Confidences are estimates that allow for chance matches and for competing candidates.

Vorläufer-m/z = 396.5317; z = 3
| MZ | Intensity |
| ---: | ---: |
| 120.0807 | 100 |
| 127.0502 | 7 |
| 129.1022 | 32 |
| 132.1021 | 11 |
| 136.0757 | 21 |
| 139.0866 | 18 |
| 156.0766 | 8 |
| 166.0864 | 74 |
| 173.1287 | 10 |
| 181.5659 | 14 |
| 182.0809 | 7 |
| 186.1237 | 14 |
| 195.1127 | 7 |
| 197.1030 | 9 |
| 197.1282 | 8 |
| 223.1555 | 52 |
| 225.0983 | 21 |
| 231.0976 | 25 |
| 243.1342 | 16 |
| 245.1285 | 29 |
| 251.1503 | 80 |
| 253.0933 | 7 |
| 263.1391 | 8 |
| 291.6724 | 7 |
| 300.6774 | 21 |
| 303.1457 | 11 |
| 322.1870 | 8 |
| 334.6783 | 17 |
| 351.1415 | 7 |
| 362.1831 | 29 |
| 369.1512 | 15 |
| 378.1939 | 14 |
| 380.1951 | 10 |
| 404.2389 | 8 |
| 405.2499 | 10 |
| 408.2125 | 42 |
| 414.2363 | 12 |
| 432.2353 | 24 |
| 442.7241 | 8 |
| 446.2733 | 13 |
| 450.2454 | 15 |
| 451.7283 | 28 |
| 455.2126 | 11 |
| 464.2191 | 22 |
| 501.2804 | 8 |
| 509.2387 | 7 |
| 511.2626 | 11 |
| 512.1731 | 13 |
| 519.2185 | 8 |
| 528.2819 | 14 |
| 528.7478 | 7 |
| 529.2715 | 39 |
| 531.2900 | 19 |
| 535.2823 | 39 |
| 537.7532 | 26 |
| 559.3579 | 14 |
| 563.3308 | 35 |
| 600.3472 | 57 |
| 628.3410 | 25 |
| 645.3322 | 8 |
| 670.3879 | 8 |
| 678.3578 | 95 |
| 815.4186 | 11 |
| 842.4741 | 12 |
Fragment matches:
ion	m/z
y1 +F	166.0864
y2 +R	322.1870
y3 +Q	450.2454
y4 +L	563.3308
y5 +D	678.3578
y6 +H	815.4186
y6 2+	408.2125
y7 2+ +S	451.7283
y8 2+ +D	509.2387
y9 2+ +G	537.7532
y3-H2O	432.2353
y7-H2O 2+	442.7241
y9-H2O 2+	528.7478
imm(F)	120.0807
Top candidate: LGDSHDLQRF
Confidence in the match: 0.99
PTMs: none
Formula: C51H78N16O17
Monoisotopic mass: 1186.5731 Da
Intensity explained: 35%
Cleavages seen: 9 of 9
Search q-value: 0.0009
Protein's organism: Homo sapiens
Measured neutral mass: 1186.573 Da
Residues the ladder does not order: none

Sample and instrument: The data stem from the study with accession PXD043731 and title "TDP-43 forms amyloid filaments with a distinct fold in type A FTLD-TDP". Sample organism: Homo sapiens. The study determines cryo-EM structures of assembled TDP-43 filaments from prefrontal cortex of individuals with type A FTLD-TDP. Mass spectrometry of the sarkosyl-insoluble, pronase-treated filament fraction was used to identify post-translational modifications of assembled TDP-43. The two runs are STAGE-tip fractions of chymotryptic digests; there is no control group. Proteins were proteolysed with chymotrypsin. MS/MS on Orbitrap Eclipse, fragmentation by HCD.